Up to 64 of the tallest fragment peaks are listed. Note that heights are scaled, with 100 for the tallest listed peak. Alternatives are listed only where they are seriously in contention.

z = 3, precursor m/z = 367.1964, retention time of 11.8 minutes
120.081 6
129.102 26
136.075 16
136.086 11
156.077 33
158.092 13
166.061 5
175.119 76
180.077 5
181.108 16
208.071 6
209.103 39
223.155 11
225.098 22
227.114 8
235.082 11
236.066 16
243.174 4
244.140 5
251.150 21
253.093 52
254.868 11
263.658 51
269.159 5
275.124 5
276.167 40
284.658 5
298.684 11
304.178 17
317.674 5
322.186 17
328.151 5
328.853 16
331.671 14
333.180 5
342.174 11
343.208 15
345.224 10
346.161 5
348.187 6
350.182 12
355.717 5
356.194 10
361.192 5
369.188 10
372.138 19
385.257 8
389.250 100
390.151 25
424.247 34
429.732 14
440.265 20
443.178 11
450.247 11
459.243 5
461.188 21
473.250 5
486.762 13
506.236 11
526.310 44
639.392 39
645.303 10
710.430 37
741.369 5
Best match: DHHALHLTR
Estimated confidence: 0.99
PTMs: none
Monoisotopic mass: 1098.5683 Da
Backbone bonds with an ion: 8 of 8
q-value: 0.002
Protein: Methylcrotonoyl-CoA carboxylase beta chain, mitochondrial (MCCC2, Q9HCC0)
Residues: 280-288
Protein's organism: Homo sapiens
Specificity: one end was not made by the enzyme
Residues the ladder does not order: none
Annotation: y1+ at 175.119, y2+ at 276.167, y3+ at 389.250, y4+ at 526.310, y4++ at 263.658, y5+ at 639.392, y6+ at 710.430, y6++ at 355.717, y7++ at 424.247, y8+++ at 328.853, b2+ at 253.093, b3+ at 390.151, b4+ at 461.188, y1-NH3+ at 158.092, b2-H2O+ at 235.082, b3-H2O+ at 372.138, b4-H2O+ at 443.178, a2+ at 225.098, prec-H2O+++ at 361.192, internal-HA-CO at 181.108, internal-HA at 209.103, internal-LH-CO at 223.155, internal-LH at 251.150, internal-HH at 275.124, internal-HAL at 322.186, internal-HHA at 346.161, internal-HHAL at 459.243

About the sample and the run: The specimen is from Homo sapiens. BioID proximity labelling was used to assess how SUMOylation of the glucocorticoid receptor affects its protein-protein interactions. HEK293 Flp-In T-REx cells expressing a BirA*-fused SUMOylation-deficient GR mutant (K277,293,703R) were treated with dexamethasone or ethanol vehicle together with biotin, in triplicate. The sample: strain: Flp-In 293 T-REx; material: cells; genotype: BirA*-GR3KR SUMOylation-deficient glucocorticoid receptor (K277,293,703R), tetracycline-inducible; treatment: vehicle (ethanol); time: 6 h; extract: Strep-Tactin biotin pull-down. The digestion used trypsin. Precursors were fragmented using HCD; instrument: LTQ Orbitrap Elite.